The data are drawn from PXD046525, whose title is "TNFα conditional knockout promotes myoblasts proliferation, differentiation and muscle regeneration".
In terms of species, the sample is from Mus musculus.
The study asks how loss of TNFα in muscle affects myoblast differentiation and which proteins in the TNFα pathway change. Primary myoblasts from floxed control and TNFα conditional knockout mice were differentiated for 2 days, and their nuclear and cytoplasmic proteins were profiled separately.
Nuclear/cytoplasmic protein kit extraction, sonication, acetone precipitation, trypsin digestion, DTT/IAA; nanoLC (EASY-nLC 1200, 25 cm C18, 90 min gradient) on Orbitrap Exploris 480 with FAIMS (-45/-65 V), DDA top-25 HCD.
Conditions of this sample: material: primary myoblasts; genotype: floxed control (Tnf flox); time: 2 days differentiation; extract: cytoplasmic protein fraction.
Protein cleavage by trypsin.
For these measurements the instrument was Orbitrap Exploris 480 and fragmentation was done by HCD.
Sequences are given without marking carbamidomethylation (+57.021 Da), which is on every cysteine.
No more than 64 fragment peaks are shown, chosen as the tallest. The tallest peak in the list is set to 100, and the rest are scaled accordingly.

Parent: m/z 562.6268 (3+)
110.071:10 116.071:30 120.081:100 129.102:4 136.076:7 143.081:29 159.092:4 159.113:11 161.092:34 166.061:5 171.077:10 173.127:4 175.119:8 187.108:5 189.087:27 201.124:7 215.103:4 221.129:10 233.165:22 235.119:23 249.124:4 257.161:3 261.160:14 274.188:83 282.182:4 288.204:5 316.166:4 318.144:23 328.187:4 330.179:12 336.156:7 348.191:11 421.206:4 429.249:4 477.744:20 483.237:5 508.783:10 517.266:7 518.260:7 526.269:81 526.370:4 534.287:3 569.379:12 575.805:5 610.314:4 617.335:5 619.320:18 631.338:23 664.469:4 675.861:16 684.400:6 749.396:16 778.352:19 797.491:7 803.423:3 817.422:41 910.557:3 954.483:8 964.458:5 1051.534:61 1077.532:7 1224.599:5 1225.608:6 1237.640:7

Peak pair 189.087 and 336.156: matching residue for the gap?
Taking the difference yields 147.069, in agreement with phenylalanine (F), residue mass 147.068.

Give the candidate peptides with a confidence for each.
STFLSVPHWIEDVR (99%)

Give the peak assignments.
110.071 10 imm. H
116.071 30 ?
120.081 100 imm. F
129.102 4 ?
136.076 7 ?
143.081 29 ?
159.092 4 imm. W
159.113 11 internal-SV-CO
161.092 34 a2
166.061 5 ?
171.077 10 b2-H2O
173.127 4 internal-LS-CO
175.119 8 y1
187.108 5 internal-SV
189.087 27 b2
201.124 7 internal-LS
215.103 4 ?
221.129 10 internal-TF-CO
233.165 22 internal-FL-CO
235.119 23 internal-PH
249.124 4 internal-TF
257.161 3 y2-NH3
261.160 14 internal-FL
274.188 83 y2
282.182 4 ?
288.204 5 ?
316.166 4 ?
318.144 23 b3-H2O
328.187 4 ?
330.179 12 internal-FLS-H2O
336.156 7 b3
348.191 11 internal-FLS
421.206 4 ?
429.249 4 ?
477.744 20 y7(2+)
483.237 5 ?
508.783 10 ?
517.266 7 y8-H2O(2+)
518.260 7 y4
526.269 81 y8(2+)
526.370 4 ?
534.287 3 internal-PHWI
569.379 12 ?
575.805 5 y9(2+)
610.314 4 y10-H2O(2+)
617.335 5 b6-H2O
619.320 18 y10(2+)
631.338 23 y5
664.469 4 ?
675.861 16 y11(2+)
684.400 6 ?
749.396 16 y12(2+)
778.352 19 internal-PHWIED
797.491 7 ?
803.423 3 ?
817.422 41 y6
910.557 3 ?
954.483 8 y7
964.458 5 ?
1051.534 61 y8
1077.532 7 ?
1224.599 5 ?
1225.608 6 ?
1237.640 7 y10
Further peaks fit a co-eluting peptide: VDILDPALLR (2+), giving b2 at 215.103 | y2 at 288.204 | b3 at 328.187 | y5 at 569.379 | y6 at 684.400 | y7 at 797.491